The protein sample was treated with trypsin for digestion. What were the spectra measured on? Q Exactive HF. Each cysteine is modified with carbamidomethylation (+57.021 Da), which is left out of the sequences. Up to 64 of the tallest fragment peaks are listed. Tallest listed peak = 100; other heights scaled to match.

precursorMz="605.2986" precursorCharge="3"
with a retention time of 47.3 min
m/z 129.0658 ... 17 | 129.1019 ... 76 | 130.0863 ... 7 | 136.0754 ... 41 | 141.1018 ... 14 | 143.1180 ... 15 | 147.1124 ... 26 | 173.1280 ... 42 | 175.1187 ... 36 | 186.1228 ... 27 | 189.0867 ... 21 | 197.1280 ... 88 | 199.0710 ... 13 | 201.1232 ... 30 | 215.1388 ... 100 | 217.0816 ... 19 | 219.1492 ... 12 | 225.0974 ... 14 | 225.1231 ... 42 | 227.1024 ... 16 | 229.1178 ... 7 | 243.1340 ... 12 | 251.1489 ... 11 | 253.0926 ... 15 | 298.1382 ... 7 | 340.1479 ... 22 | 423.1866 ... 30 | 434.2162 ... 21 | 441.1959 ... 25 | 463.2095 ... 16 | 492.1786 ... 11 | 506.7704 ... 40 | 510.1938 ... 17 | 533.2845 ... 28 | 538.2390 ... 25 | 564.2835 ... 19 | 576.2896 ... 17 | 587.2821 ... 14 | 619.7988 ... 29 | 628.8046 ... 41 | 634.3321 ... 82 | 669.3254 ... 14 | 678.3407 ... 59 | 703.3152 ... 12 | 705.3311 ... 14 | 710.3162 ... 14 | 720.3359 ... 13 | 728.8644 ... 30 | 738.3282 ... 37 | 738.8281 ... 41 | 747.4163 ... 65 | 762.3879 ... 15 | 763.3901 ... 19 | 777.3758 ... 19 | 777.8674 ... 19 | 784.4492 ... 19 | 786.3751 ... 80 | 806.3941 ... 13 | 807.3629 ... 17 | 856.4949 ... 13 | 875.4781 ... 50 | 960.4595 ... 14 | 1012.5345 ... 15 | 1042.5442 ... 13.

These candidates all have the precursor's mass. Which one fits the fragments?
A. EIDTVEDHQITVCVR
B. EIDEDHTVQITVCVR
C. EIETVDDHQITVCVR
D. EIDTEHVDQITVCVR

Option A. Compare the matched b and y ions: 14 for A, 9 for B, 11 for C and 10 for D.

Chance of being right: 0.99
Peak assignments: 173.1280: internal TV-CO; 175.1187: y1; 189.0867: internal DT-CO; 199.0710: internal DT-H2O; 201.1232: internal TV; 215.1388: a2; 217.0816: internal DT; 225.0974: internal DH-CO; 225.1231: b2-H2O; 229.1178: internal ID; 243.1340: b2; 253.0926: internal DH; 340.1479: b3-H2O; 434.2162: y3; 441.1959: b4-H2O; 506.7704: y8++; 510.1938: internal EDHQ; 533.2845: y4; 564.2835: y9++; 619.7988: y10-H2O++; 628.8046: y10++; 634.3321: y5; 678.3407: y11++; 728.8644: y12++; 747.4163: y6; 777.3758: y13-H2O++; 777.8674: y13-NH3++; 786.3751: y13++; 875.4781: y7; 1012.5345: y8